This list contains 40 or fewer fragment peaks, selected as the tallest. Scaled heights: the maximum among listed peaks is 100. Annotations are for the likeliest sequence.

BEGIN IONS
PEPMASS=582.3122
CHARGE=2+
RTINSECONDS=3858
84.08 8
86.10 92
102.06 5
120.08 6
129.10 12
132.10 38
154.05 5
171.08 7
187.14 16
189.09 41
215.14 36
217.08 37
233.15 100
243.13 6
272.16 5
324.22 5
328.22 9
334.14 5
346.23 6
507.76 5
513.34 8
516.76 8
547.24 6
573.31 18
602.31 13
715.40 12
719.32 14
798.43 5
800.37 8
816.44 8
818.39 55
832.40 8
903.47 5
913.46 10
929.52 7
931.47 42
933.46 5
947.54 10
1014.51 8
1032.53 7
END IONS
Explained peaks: y1 +L (132.10); y2 +T (233.15); y3 +L (346.23); y9 (947.54); b2 +SE (217.08); b5 +SDK (547.24); b7 +TA (719.32); b8 +V (818.39); b9 +L (931.47); b10 +T (1032.53); b10²⁺ (516.76); y2-H2O (215.14); y3-H2O (328.22); y9-H2O (929.52); b8-H2O (800.37); b9-H2O (913.46); b10-H2O (1014.51); b10-H2O²⁺ (507.76); a2 (189.09); precursor-H2O²⁺ (573.31); TAV internal (272.16); imm(K-NH3) (84.08); imm(L/I) (86.10); imm(E) (102.06)
Top hit: SESDKTAVLTL (firm)
Modified residues: none
Formula: C49H86N12O20
Intensity explained: 82%
Taxon: Homo sapiens
Observed mass: 1162.610 Da
Residues the ladder does not order: S1-E2, S3-K5, T6-A7

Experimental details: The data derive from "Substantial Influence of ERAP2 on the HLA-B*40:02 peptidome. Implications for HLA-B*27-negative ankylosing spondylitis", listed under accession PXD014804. Material from Homo sapiens was analysed. Recorded for this sample: strain: HMy2.C1R transfected with HLA-B*40:02; material: B lymphoblastoid cells; extract: HLA class I-bound peptides (W6/32 immunoaffinity, acid elution). No protease was used to prepare these peptides. Measured on Q Exactive (HCD).